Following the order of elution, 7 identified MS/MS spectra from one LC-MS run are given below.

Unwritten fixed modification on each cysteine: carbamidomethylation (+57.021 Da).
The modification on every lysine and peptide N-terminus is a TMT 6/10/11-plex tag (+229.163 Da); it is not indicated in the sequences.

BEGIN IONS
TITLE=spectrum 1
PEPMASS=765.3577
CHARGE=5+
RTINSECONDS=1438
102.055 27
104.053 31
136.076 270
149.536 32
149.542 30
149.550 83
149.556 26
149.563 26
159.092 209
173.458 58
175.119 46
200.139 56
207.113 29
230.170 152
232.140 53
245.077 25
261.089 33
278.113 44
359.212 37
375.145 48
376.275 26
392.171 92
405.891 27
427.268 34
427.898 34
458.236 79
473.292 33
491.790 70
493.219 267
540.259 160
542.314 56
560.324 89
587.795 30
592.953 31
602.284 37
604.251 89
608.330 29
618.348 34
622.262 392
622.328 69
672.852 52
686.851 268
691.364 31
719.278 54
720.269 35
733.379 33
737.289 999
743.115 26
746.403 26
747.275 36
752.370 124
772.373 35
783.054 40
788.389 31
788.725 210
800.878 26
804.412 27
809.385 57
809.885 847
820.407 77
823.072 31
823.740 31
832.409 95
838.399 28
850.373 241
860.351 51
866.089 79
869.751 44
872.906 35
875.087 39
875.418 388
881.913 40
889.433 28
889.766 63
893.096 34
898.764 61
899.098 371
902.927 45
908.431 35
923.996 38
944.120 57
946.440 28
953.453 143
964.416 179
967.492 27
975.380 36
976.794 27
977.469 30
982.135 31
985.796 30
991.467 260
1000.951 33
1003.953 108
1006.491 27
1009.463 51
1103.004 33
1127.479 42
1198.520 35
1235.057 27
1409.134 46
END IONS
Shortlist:
  EHKETCEMDWSDKMEAYNIDETCGR selected as M+1 | 0.99
Chemical formula: C151[13C]12H252N39[15N]3O55S4 | Theoretical neutral mass: 3820.7410 Da | Protein match: Tektin-4 (TEKT4, Q8WW24)
Peak assignments: 102.055 immonium E | 104.053 immonium M | 136.076 immonium Y | 159.092 immonium W | 175.119 y1 | 230.170 intact tag | 232.140 y2 | 245.077 internal DE | 261.089 internal EM | 278.113 internal YN | 359.212 b1 | 375.145 y3-NH3 | 392.171 y3 | 427.268 b3^2+ | 458.236 b7^3+ | 473.292 internal DK | 491.790 b4^2+ | 493.219 y4 | 540.259 b9^3+ | 542.314 b5^2+ | 560.324 internal SDK | 602.284 b10^3+ | 604.251 y5-H2O | 618.348 internal KME | 622.262 y5 | 622.328 b6^2+ | 686.851 b7^2+ | 691.364 internal SDKM | 719.278 y6-H2O | 720.269 y6-NH3 | 733.379 internal DKME | 737.289 y6 | 746.403 internal WSDK | 752.370 b8^2+ | 788.725 b13^3+ | 800.878 b9-H2O^2+ | 809.885 b9^2+ | 832.409 b14^3+ | 850.373 y7 | 875.418 b15^3+ | 899.098 b16^3+ | 902.927 b10^2+ | 908.431 y13^2+ | 946.440 b11^2+ | 953.453 b17^3+ | 964.416 y8 | 991.467 b18^3+ | 1000.951 y15-NH3^2+ | 1003.953 b12^2+ | 1009.463 y15^2+ | 1127.479 y9 | 1198.520 y10

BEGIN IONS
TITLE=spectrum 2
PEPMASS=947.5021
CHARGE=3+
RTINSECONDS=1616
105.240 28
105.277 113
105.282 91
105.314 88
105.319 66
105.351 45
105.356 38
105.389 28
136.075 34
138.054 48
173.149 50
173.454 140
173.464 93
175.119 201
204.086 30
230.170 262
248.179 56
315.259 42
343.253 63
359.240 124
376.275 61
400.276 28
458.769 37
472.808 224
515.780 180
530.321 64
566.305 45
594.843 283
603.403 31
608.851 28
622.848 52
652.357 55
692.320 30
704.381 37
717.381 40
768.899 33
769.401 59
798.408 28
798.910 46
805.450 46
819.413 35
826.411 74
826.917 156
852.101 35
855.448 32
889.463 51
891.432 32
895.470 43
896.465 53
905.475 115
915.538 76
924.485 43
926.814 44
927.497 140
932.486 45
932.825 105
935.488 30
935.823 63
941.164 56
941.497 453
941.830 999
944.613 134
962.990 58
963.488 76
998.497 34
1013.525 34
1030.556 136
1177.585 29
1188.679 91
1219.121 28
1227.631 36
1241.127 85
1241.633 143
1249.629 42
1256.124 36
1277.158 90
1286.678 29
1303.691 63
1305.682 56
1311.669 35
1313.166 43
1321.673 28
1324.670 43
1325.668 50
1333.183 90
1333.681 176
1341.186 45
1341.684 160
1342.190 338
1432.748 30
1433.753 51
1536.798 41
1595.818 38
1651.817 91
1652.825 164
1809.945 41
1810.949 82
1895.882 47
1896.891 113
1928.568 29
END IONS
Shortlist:
  LGLMRDDTIYEDEDVKEAIR selected as M+1 | 0.99
Chemical formula: C117[13C]8H205N29[15N]2O41S | Theoretical neutral mass: 2838.4839 Da | Protein match: Cytochrome b-c1 complex subunit 7 (UQCRB, P14927)
Peak assignments: 136.075 immonium Y | 175.119 y1 | 230.170 intact tag | 315.259 a1 | 343.253 b1 | 359.240 y3 | 400.276 b2 | 472.808 y6^2+ | 515.780 b7^2+ | 530.321 y7^2+ | 566.305 b8^2+ | 594.843 y8^2+ | 622.848 b9^2+ | 652.357 y9^2+ | 704.381 b10^2+ | 768.899 b11^2+ | 769.401 b11^2+ iso1 | 798.408 y11^2+ | 798.910 y11^2+ iso1 | 826.411 b12^2+ | 826.917 b12^2+ iso1 | 896.465 y13-H2O^2+ | 905.475 y13^2+ | 941.164 parent-H2O^3+ | 941.497 parent-NH3^3+ | 941.830 parent-NH3^3+ iso1 | 944.613 y6 | 962.990 y14^2+ | 963.488 y14^2+ iso1 | 1013.525 b7-NH3 | 1030.556 b7 | 1188.679 y8 | 1241.127 b17^2+ | 1241.633 b17^2+ iso1 | 1286.678 y9-NH3 | 1324.670 b19-NH3^2+ | 1333.183 b19^2+ | 1333.681 b19^2+ iso1 | 1432.748 y10 | 1433.753 y10 iso1 | 1536.798 b11 | 1595.818 y11 | 1651.817 b12 | 1652.825 b12 iso1 | 1809.945 y13 | 1810.949 y13 iso1 | 1895.882 b14 | 1896.891 b14 iso1

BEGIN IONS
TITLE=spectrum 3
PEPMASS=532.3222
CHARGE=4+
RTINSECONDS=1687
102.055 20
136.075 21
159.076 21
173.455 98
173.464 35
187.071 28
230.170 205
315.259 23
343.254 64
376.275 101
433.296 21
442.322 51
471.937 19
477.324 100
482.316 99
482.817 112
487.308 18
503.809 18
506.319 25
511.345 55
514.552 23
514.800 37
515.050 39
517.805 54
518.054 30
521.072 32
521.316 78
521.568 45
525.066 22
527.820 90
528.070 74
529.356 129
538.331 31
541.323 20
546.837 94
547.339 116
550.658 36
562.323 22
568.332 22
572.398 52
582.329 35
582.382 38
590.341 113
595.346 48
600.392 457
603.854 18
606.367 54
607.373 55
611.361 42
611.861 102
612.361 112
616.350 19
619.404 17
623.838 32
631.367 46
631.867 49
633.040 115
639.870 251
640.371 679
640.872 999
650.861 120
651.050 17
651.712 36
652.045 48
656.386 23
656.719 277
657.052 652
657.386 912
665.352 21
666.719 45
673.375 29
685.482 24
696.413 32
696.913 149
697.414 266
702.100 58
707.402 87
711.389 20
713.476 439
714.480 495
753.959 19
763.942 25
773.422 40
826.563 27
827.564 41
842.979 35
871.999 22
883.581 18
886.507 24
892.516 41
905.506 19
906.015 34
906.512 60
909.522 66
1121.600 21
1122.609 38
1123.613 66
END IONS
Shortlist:
  LVSALIGEEKETK + a sodium ion in place of a proton (+21.982 Da) (site open) | 0.90
Protein match: A-kinase anchor protein 4 (AKAP4, Q5JQC9)
Peak assignments: 102.055 immonium E | 230.170 intact tag | 315.259 a1 | 343.254 b1 | 376.275 y1 | 442.322 b2 | 471.937 y8^3+ | 477.324 y2 | 482.316 y4^2+ | 482.817 y4^2+ iso1 | 511.345 b3-H2O | 527.820 parent-H2O^4+ | 528.070 parent-NH3^4+ | 529.356 b3 | 546.837 y5^2+ | 547.339 y5^2+ iso1 | 562.323 y11^3+ | 572.398 a4 | 582.382 b4-H2O | 595.346 y12^3+ | 600.392 b4 | 606.367 y3 | 616.350 internal EKE | 650.861 y7^2+ | 685.482 a5 | 707.402 y8^2+ | 713.476 b5 | 763.942 y9^2+ | 826.563 b6 | 842.979 y11^2+ | 883.581 b7 | 892.516 y12^2+

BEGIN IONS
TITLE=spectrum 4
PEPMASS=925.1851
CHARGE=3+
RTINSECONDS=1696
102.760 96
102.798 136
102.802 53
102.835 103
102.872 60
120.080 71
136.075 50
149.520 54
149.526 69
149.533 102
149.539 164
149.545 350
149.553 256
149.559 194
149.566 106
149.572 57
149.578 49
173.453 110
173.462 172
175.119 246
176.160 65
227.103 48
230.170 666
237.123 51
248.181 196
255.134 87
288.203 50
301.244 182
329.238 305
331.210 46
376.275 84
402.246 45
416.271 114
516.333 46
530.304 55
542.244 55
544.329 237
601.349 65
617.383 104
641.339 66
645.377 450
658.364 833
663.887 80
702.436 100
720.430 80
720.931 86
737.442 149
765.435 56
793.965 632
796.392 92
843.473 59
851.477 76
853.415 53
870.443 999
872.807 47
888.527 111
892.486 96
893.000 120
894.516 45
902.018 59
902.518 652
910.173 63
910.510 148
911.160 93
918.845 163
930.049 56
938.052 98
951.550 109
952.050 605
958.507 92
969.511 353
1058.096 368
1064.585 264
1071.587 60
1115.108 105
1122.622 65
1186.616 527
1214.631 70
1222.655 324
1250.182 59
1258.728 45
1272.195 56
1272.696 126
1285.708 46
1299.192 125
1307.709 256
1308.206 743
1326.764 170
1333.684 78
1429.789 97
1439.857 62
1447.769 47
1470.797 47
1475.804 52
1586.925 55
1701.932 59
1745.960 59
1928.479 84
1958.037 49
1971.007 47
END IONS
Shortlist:
  VSQTPESLDFLKVPDQGAAGVR selected as M+1 | 0.99
Chemical formula: C117[13C]8H204N30[15N]2O38 | Theoretical neutral mass: 2771.5223 Da | Protein match: Unconventional myosin-Ie (MYO1E, Q12965)
Peak assignments: 120.080 immonium F | 175.119 y1 | 227.103 internal PE | 230.170 intact tag | 301.244 a1 | 329.238 b1 | 331.210 y3 | 402.246 y4 | 416.271 b2 | 516.333 a3 | 530.304 y6 | 542.244 internal PESLD | 544.329 b3 | 617.383 a4 | 641.339 y7-NH3 | 645.377 b4 | 658.364 y7 | 663.887 y11^2+ | 720.430 y12^2+ | 720.931 y12^2+ iso1 | 793.965 y13^2+ | 851.477 y14^2+ | 853.415 y9-NH3 | 870.443 y9 | 902.518 b12^2+ | 918.845 parent-H2O^3+ | 952.050 b13^2+ | 958.507 b7 | 969.511 y10 | 1058.096 b15^2+ | 1064.585 y18^2+ | 1071.587 b8 | 1115.108 y19^2+ | 1186.616 b9 | 1222.655 y21^2+ | 1250.182 b20^2+ | 1326.764 y11 | 1333.684 b10 | 1439.857 y12 | 1586.925 y13

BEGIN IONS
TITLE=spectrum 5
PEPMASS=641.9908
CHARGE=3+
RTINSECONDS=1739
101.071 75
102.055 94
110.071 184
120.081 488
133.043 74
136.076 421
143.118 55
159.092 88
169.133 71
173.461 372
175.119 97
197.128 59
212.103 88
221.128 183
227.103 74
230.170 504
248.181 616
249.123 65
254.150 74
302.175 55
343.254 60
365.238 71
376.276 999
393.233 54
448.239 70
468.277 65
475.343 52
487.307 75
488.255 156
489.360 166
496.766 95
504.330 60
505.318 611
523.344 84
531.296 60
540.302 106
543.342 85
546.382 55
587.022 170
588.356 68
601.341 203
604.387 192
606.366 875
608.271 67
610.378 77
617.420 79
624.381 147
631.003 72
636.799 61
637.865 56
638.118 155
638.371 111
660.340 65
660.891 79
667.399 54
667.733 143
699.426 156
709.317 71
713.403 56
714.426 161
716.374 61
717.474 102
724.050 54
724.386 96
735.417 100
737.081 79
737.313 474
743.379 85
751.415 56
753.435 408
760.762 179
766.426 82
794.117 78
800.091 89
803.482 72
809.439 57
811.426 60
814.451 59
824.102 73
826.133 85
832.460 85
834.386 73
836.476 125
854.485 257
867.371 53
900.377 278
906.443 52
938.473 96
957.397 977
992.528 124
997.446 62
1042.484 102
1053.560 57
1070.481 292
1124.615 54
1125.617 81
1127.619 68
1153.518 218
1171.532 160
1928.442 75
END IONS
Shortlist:
  W(+31.99)CEYGLTFTEK | 0.90
Chemical formula: C82[13C]8H132N16[15N]2O26S | Theoretical neutral mass: 1922.9490 Da | Protein match: Non-selective voltage-gated ion channel VDAC2 (VDAC2, P45880)
Peak assignments: 102.055 immonium E | 120.081 immonium F | 133.043 immonium C(cam) | 136.076 immonium Y | 159.092 immonium W | 221.128 internal TF-CO | 230.170 intact tag | 249.123 internal TF | 376.276 y1 | 448.239 b1 | 487.307 y2-H2O | 505.318 y2 | 588.356 y3-H2O | 606.366 y3 | 608.271 b2 | 709.317 a3 | 735.417 y4-H2O | 737.313 b3 | 753.435 y4 | 836.476 y5-H2O | 854.485 y5 | 900.377 b4 | 957.397 b5 | 1042.484 a6 | 1070.481 b6 | 1153.518 b7-H2O | 1171.532 b7

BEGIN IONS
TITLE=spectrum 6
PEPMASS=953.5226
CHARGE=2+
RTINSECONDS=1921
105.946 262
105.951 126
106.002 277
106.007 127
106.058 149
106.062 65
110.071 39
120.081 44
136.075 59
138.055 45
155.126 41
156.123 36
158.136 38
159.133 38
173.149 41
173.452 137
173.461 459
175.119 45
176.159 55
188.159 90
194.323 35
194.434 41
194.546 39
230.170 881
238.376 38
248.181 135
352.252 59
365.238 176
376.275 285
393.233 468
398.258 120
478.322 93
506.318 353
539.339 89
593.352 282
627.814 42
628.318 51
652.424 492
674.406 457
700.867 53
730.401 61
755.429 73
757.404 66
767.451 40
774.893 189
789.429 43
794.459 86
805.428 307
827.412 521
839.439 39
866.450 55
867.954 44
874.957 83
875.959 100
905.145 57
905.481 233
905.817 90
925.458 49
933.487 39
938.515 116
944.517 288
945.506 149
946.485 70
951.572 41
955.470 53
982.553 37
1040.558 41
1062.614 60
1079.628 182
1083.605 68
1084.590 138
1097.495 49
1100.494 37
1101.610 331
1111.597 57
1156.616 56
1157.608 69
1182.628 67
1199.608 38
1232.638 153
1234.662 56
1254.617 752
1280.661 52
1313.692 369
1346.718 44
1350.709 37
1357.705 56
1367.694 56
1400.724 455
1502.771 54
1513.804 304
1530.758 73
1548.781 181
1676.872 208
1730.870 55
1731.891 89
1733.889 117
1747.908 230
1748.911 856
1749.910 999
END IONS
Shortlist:
  YISPDQLADLYK with a sodium ion in place of a proton (+21.982 Da) (unlocalised) | 0.90
Protein match: Alpha-enolase (ENO1, P06733)
Peak assignments: 136.075 immonium Y | 230.170 intact tag | 365.238 a1 | 376.275 y1 | 393.233 b1 | 478.322 a2 | 506.318 b2 | 539.339 y2 | 593.352 b3 | 652.424 y3 | 700.867 y10^2+ | 757.404 y11^2+ | 789.429 y4 | 805.428 b5 | 933.487 b6 | 944.517 parent-H2O^2+ | 1083.605 y7-H2O | 1084.590 y7-NH3 | 1101.610 y7 | 1199.608 y8-NH3 | 1254.617 b9 | 1313.692 y9 | 1367.694 b10 | 1400.724 y10 | 1502.771 a11 | 1513.804 y11 | 1530.758 b11

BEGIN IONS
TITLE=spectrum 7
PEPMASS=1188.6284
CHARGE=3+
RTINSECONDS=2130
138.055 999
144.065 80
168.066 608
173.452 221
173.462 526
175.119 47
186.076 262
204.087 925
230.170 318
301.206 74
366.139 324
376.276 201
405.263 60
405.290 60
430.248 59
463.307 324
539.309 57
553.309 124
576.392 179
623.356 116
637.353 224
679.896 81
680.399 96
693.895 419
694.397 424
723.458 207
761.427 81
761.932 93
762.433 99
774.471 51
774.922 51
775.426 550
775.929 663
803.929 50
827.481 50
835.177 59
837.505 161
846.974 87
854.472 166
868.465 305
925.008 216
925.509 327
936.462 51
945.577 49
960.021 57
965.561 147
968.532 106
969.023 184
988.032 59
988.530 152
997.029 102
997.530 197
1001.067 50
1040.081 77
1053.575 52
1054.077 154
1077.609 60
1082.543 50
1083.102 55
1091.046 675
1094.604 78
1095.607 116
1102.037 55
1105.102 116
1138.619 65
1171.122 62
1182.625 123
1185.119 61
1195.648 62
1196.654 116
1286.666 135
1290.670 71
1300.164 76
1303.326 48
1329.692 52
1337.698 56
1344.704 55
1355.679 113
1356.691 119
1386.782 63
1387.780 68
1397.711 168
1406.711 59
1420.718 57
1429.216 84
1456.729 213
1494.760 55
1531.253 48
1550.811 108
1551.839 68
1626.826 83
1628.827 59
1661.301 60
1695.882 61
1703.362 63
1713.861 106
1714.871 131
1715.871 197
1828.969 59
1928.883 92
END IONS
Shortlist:
  AETGKCPALYWLSGLTCTEQNFISK selected as M+2 | 0.99
Chemical formula: C151[13C]12H256N35[15N]3O46S2 | Theoretical neutral mass: 3560.8616 Da | Protein match: S-formylglutathione hydrolase (ESD, P10768)
Peak assignments: 230.170 intact tag | 301.206 b1 | 376.276 y1 | 430.248 b2 | 463.307 y2 | 553.309 b6^2+ | 576.392 y3 | 637.353 b8^2+ | 693.895 b9^2+ | 694.397 b9^2+ iso1 | 723.458 y4 | 775.426 b10^2+ | 775.929 b10^2+ iso1 | 837.505 y5 | 868.465 b11^2+ | 925.008 b12^2+ | 925.509 b12^2+ iso1 | 945.577 b5 | 960.021 b13-NH3^2+ | 965.561 y6 | 968.532 b13^2+ | 988.032 b14-H2O^2+ | 988.530 b14-NH3^2+ | 997.029 b14^2+ | 997.530 b14^2+ iso1 | 1053.575 b15^2+ | 1054.077 b15^2+ iso1 | 1094.604 y7 | 1095.607 y7 iso1 | 1195.648 y8 | 1196.654 y8 iso1 | 1355.679 y9 | 1356.691 y9 iso1 | 1386.782 b9 | 1387.780 b9 iso1 | 1456.729 y10 | 1626.826 y12 | 1713.861 y13 | 1714.871 y13 iso1 | 1715.871 y13 iso2

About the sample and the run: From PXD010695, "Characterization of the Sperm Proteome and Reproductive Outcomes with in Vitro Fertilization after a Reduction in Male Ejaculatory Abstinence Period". Source species: Homo sapiens. The sample: material: sperm from semen; clinical group: normal. The proteins were cleaved with trypsin. Fragmentation was carried out by HCD, with Orbitrap Fusion as the instrument.